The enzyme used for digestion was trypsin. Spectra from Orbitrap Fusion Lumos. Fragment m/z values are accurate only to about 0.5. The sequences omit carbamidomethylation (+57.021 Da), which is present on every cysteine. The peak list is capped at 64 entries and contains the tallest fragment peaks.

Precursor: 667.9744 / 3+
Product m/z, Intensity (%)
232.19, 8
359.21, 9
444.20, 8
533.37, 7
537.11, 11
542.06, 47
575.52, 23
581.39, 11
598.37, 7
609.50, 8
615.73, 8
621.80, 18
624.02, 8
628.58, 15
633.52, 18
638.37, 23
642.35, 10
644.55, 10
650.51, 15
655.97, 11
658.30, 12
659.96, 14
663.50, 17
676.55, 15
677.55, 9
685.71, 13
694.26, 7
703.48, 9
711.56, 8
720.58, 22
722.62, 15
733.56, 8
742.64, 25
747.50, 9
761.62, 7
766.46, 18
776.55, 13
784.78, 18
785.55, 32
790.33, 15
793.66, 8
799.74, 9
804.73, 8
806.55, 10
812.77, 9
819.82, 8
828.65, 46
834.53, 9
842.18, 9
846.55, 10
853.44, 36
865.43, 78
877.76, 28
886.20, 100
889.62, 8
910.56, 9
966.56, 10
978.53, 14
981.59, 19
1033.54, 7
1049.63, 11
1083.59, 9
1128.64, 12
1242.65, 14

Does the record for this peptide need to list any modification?
None.

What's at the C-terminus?
Arginine, R.

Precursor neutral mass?
Neutral mass: 2000.901 Da; formula: (m/z − 1.00728) × 3.

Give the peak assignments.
{"581.39": "y_5", "638.37": "y_6", "766.46": "y_7", "853.44": "y_8", "981.59": "y_9", "1128.64": "y_10", "1242.65": "y_11", "621.80": "y_11^2", "742.64": "y_13^2", "828.65": "y_15^2", "886.20": "y_16^2", "644.55": "y_17^3", "232.19": "b_2", "575.52": "b_10^2", "711.56": "b_13^2", "733.56": "y_13-18^2"}

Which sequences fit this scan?
ACDGDLQNFKSQGAAYTR
Confidence in the match: confident

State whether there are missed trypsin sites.
1, located after K10.

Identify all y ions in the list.
y5, y6, y7, y8, y9, y10, y11, y13, y15, y16 and y17.